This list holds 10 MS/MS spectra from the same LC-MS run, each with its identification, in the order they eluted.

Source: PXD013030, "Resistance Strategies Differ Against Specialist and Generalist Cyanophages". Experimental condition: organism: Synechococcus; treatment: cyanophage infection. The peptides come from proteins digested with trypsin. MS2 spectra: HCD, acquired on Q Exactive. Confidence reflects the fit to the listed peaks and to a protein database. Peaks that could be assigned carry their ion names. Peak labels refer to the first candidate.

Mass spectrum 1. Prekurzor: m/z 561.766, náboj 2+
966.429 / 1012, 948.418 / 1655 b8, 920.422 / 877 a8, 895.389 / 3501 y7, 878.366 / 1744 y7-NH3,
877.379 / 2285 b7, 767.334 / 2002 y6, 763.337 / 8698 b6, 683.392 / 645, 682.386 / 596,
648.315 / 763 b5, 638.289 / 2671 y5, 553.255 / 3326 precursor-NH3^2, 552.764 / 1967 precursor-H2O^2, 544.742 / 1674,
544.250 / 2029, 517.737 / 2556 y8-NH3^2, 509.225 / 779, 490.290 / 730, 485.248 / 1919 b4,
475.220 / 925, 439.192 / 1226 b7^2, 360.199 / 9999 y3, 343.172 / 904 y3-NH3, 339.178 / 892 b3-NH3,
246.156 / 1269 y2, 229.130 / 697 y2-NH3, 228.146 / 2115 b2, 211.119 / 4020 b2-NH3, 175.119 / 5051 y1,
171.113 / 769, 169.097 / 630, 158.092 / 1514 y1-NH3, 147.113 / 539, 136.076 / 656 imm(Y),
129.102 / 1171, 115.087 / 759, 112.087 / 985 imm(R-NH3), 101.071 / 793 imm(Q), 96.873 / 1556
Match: ARQEYDNAR
Confidence in the match: highly likely
Modified residues: none
Observed mass: 1121.517 Da

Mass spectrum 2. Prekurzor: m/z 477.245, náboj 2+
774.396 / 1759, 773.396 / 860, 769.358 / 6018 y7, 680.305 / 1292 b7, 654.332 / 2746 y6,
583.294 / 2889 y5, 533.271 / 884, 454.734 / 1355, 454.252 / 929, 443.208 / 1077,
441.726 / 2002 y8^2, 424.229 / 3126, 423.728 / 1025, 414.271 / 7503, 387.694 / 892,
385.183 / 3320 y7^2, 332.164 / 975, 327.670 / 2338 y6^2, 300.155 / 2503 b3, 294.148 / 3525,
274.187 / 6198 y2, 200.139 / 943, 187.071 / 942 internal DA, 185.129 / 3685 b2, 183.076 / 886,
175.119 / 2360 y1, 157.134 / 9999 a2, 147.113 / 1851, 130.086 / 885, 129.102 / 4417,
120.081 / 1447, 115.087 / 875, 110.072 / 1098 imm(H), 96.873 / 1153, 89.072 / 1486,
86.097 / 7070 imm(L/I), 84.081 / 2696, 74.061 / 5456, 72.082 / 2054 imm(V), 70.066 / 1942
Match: ALDAGHDVR
Confidence in the match: almost certain
Modified residues: none
Observed mass: 952.475 Da

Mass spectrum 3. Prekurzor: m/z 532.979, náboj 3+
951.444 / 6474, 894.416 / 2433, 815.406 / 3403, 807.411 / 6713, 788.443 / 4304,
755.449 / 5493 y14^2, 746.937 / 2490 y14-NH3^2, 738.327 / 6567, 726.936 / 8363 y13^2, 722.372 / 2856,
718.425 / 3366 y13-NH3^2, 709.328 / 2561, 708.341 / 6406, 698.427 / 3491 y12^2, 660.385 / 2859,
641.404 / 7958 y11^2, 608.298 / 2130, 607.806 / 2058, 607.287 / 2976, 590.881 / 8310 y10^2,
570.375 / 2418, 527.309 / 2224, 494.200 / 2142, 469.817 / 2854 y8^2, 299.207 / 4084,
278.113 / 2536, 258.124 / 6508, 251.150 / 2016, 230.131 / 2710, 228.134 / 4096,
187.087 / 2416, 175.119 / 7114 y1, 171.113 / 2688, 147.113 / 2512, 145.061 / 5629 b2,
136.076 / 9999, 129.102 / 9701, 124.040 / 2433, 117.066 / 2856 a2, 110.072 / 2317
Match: SGGNTLELVGKPIRR
Confidence in the match: almost certain
Modified residues: none
Observed mass: 1595.915 Da

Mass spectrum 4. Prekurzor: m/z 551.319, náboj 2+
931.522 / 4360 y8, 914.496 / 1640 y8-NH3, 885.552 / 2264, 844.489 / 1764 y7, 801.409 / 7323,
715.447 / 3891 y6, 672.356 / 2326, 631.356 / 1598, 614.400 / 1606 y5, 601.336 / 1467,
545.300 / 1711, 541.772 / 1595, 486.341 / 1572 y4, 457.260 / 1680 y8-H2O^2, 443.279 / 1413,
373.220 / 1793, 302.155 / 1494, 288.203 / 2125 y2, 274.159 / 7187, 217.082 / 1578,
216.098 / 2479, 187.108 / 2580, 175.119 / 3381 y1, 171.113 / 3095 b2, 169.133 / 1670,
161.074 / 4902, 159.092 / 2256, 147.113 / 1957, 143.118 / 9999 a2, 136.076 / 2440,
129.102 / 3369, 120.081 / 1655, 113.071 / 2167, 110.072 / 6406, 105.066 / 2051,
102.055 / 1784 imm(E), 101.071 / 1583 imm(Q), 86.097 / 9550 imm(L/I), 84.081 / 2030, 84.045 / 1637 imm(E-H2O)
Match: GLSETQVVLR
Confidence in the match: almost certain
Modified residues: none
Observed mass: 1100.623 Da

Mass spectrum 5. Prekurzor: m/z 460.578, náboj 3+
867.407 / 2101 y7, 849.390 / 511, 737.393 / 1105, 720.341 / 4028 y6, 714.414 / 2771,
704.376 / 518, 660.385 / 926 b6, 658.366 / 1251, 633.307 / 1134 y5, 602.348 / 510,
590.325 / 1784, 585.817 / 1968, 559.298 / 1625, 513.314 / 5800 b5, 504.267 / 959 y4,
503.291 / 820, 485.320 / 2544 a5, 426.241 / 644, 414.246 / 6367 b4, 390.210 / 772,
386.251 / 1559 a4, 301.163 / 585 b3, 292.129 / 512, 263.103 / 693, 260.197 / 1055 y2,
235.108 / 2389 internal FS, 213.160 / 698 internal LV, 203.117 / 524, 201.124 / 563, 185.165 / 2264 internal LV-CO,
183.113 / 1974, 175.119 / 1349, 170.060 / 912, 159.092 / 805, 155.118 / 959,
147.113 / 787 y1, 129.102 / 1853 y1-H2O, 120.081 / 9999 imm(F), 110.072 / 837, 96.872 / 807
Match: RSGLVFSEDELK
Confidence in the match: almost certain
Modified residues: none
Observed mass: 1378.712 Da

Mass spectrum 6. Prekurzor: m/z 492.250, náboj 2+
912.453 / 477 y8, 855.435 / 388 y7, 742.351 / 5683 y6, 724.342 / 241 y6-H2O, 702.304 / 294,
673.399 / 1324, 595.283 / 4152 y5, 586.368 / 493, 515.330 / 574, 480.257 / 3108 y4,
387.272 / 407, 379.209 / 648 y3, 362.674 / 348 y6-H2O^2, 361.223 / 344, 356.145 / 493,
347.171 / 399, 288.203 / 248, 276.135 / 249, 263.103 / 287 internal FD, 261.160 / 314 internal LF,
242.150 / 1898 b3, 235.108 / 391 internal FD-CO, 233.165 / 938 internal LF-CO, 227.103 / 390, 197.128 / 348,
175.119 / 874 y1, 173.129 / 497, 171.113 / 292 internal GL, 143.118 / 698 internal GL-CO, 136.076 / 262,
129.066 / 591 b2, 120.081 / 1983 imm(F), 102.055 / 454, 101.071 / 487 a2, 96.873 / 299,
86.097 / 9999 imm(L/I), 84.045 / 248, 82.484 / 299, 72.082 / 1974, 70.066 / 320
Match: AGLFDTGFR
Confidence in the match: almost certain
Modified residues: none
Observed mass: 982.485 Da
Likely co-fragmented peptide: QFAPEEVSAQVLR (3+, m/z 491.93): 276.135 is b2 | 288.203 is y2 | 347.171 is b3 | 387.272 is y3 | 515.330 is y4 | 586.368 is y5 | 673.399 is y6

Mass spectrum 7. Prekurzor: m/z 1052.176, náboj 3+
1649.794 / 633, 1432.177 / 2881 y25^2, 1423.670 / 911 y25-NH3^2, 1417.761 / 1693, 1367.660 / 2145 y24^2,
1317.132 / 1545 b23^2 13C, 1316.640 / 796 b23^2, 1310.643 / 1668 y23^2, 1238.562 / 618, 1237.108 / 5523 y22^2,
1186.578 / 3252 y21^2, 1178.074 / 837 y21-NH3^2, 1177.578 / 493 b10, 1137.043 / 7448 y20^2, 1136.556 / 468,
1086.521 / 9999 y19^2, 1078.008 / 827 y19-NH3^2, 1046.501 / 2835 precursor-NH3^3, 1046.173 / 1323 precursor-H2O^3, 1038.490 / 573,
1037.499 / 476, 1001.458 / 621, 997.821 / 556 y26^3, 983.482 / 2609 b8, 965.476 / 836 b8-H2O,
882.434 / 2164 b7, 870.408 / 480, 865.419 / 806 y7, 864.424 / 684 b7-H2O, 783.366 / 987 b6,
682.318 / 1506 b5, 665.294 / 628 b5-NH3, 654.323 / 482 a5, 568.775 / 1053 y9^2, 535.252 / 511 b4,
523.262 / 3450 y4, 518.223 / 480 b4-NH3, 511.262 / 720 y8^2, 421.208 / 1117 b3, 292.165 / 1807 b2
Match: YKENFTVTPPEIALNEGDDRINDGQYR
Confidence in the match: highly likely
Modified residues: none
Observed mass: 3153.506 Da

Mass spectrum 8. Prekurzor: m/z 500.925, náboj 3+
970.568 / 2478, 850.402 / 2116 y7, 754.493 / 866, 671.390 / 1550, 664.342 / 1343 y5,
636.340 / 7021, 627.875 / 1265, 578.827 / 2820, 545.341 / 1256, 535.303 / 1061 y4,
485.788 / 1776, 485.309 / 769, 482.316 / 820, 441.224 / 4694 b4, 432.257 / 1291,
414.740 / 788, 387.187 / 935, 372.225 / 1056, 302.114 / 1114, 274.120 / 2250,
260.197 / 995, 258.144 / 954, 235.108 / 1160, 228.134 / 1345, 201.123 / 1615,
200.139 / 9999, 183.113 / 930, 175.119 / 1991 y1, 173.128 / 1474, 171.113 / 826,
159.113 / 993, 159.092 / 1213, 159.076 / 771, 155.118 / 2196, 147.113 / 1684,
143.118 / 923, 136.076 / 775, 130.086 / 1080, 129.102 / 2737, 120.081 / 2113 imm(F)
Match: HGVFPLGEEFNVR
Confidence in the match: highly likely
Modified residues: none
Observed mass: 1499.753 Da

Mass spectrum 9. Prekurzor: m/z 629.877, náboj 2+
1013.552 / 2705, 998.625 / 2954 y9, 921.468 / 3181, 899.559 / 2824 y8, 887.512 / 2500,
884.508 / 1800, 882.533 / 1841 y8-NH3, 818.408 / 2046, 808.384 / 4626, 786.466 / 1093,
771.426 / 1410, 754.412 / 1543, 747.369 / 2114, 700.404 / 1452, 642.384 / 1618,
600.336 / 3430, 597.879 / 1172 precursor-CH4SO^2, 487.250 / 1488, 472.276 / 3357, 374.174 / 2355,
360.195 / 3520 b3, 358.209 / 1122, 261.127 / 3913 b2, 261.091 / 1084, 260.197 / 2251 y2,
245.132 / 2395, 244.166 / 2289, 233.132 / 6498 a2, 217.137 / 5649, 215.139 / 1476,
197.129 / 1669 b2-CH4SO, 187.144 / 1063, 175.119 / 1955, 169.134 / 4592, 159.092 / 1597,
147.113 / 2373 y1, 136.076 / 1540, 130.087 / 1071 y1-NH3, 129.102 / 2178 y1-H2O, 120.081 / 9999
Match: M[Oxidation]LVQDGILLLK
Confidence in the match: highly likely
Modified residues: oxidation on M1
Observed mass: 1257.739 Da
Likely co-fragmented peptide: VLEHAEEIFAM[Oxidation]IENPK (3+, m/z 629.32): 244.166 is y2 | 358.209 is y3 | 487.250 is y4 | 600.336 is y5 | 747.369 is y6 | 808.384 is b7 | 818.408 is y7 | 921.468 is b8

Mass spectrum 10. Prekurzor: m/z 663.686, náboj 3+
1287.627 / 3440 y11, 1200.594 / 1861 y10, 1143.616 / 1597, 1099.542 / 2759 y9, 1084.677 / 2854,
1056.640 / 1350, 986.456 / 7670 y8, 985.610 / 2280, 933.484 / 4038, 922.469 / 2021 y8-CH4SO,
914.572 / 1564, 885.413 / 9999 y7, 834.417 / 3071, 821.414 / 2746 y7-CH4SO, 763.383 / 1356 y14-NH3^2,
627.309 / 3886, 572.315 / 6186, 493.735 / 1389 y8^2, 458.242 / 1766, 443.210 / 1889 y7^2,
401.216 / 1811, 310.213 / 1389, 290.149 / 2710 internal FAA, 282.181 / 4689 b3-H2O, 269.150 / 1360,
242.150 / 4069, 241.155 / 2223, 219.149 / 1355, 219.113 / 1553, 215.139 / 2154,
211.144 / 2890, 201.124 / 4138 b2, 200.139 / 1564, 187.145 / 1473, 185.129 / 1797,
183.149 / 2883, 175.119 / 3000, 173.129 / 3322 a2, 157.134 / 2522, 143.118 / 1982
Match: LSVFAALSTITPLM[Oxidation]DHEK
Confidence in the match: highly likely
Modified residues: oxidation on M14
Observed mass: 1988.036 Da